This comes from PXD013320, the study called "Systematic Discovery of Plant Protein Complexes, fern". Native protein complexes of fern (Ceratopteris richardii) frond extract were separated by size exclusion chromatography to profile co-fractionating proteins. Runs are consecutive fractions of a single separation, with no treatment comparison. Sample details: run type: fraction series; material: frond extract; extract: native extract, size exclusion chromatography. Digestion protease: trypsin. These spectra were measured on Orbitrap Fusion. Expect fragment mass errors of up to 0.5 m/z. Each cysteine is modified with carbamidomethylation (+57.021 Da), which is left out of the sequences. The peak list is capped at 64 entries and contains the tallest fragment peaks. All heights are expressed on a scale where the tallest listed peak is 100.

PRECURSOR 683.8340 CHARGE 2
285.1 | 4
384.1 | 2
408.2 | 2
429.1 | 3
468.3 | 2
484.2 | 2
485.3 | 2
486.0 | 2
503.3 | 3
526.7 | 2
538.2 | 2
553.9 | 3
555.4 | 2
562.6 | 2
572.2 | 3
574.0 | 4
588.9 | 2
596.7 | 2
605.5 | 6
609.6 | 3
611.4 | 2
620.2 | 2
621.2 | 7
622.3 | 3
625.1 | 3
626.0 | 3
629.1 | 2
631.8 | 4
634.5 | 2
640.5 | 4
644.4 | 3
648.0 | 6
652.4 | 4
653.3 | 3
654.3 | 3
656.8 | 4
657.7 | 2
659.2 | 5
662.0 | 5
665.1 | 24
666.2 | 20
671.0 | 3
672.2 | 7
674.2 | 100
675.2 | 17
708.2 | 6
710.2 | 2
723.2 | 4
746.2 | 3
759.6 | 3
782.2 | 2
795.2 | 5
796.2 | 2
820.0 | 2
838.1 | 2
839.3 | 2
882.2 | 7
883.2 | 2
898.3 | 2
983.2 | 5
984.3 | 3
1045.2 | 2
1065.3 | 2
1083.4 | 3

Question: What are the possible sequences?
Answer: GVQVTSSSPSDFR
Certainty: 99%

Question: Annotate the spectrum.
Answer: 621.2: y5; 708.2: y6; 795.2: y7; 882.2: y8; 285.1: b3; 384.1: b4; 485.3: b5; 572.2: b6; 659.2: b7; 746.2: b8; 622.3: y5 iso1; 796.2: y7 iso1; 883.2: y8 iso1

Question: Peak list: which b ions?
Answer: b3, b4, b5, b6, b7 and b8.